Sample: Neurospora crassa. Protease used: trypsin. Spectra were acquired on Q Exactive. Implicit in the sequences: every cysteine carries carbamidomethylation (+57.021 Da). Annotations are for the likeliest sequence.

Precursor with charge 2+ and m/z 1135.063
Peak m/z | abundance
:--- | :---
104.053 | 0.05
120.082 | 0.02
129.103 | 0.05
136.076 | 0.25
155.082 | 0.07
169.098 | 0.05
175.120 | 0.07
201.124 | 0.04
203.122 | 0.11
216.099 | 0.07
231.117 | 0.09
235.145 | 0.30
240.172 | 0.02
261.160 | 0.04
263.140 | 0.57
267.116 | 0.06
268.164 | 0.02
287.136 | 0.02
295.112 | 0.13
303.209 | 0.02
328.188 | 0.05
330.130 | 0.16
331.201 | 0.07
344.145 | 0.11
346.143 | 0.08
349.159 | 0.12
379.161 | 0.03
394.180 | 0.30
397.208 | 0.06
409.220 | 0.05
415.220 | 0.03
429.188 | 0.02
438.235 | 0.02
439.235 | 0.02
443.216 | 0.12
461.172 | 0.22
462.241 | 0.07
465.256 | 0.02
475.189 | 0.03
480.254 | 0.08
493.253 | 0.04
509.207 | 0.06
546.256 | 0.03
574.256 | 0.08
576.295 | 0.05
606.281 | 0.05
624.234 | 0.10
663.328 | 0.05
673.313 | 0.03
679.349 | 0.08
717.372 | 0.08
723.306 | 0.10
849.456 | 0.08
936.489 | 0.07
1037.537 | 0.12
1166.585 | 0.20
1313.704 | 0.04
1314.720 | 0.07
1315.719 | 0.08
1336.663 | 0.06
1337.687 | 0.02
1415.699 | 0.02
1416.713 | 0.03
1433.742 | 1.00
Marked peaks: y1 175.12, y3 409.22, y4 480.25, y6 679.35, y8 849.46, y9 936.49, y10 1037.54, y11 1166.59, y13 1336.66, y14 1433.74, y14^2 717.37, b2 263.14, b3 394.18, b4 493.25, b6 723.31, y14-NH3 1416.71, a2 235.15, a4 465.26, internal PG 155.08, internal MV-CO 203.12, internal MV 231.12, internal YM-CO 267.12, internal IPG 268.16, internal YM 295.11, internal VDD 330.13, internal DDI 344.15, internal MVD 346.14, internal PGIE 397.21, internal VDDI 443.22, internal MVDD 461.17, internal YMVD 509.21, immonium M 104.05, immonium Y 136.08
Candidates, best first:
1. VYMVDDIPGIETSGLAQAYAR - 99%
Modifications: none; Theoretical neutral mass: 2268.1096 Da; Share of listed intensity explained: 77%; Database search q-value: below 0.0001; Protein's organism: Neurospora crassa; Neutral mass: 2268.111 Da; Order not shown by the fragments: V1-Y2, G9-I10, G14-L15, A16-Q17, Y19-A20